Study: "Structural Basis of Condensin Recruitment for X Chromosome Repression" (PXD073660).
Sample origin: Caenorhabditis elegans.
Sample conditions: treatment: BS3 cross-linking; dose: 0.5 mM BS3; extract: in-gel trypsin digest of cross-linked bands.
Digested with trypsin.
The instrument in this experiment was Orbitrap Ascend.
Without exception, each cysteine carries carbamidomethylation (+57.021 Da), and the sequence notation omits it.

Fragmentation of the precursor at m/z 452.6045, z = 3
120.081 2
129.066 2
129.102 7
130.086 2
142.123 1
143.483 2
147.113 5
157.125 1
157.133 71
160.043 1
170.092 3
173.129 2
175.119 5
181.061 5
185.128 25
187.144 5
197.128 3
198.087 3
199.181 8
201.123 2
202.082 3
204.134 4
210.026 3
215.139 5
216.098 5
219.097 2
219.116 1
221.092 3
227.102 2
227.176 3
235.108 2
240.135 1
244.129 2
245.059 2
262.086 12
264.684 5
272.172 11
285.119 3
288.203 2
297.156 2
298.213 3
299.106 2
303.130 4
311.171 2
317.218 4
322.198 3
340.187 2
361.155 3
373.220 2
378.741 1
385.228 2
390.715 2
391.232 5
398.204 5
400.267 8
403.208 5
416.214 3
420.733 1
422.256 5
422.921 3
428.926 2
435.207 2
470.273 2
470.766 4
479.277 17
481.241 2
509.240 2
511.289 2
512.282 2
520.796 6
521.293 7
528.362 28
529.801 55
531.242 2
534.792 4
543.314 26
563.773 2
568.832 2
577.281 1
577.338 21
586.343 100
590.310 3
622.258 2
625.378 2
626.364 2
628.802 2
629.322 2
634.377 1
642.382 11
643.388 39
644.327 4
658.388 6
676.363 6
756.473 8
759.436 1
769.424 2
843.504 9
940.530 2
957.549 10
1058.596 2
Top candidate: ALLTNSLDKKPR
Match confidence: firm
Modifications: none
Precursor error: -1.2 ppm
Intensity explained: 73%
Bond coverage: 11 of 11
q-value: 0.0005
Source protein: Condensin complex subunit dpy-26 (dpy-26, G5EGE9)
Residues: 329-340
Peaks accounted for:
157.133	a2
173.129	internal SL-28
175.119	y1
185.128	b2
187.144	internal LT-28
197.128	internal LT-18
198.087	internal TN-18
199.181	internal LL-28
201.123	internal SL
202.082	internal NS
215.139	internal LT
216.098	internal TN
227.176	internal LL
244.129	internal DK
264.684	y4^2
272.172	y2
285.119	internal TNS-18
298.213	b3
303.130	internal TNS
322.198	y5^2
378.741	y6^2
391.232	y10^3
400.267	y3
416.214	internal LTNS
422.256	y7^2
428.926	y11^3
470.273	y8-18^2
470.766	y8-17^2
479.277	y8^2
520.796	y9-18^2
521.293	y9-17^2
528.362	y4
529.801	y9^2
577.338	y10-18^2
586.343	y10^2
625.378	y5-18
626.364	y5-17
634.377	y11-17^2
643.388	y5
756.473	y6
843.504	y7
940.530	y8-17
957.549	y8
1058.596	y9